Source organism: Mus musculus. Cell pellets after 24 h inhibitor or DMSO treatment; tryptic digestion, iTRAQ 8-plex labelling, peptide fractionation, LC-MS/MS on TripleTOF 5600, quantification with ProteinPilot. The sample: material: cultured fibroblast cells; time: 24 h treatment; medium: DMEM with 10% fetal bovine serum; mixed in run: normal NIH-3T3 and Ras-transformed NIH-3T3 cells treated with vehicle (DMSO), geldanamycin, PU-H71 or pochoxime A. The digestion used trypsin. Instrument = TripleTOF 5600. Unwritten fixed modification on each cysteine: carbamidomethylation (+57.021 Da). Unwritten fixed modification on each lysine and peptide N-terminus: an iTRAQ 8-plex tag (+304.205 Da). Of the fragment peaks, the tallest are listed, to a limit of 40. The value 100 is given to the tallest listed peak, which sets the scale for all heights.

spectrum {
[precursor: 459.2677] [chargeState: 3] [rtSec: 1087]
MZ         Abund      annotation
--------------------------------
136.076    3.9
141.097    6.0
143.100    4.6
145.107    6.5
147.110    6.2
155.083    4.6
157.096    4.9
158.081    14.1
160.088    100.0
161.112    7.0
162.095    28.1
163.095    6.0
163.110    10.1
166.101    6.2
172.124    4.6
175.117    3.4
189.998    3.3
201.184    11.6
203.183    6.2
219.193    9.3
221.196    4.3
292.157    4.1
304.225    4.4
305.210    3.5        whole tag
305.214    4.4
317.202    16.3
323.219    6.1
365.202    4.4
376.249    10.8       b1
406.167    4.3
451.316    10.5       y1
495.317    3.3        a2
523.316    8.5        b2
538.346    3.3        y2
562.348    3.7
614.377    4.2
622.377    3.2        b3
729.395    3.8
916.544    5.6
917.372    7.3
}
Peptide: AFVESSK (good, 90%)
PTMs: only the fixed ones
Formula: C48[13C]14H102N14[15N]2O18
Mass error: -11.3 ppm
Share of listed intensity explained: 12%
Bonds covered: 5 of 6
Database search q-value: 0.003
Precursor neutral mass: 1374.781 Da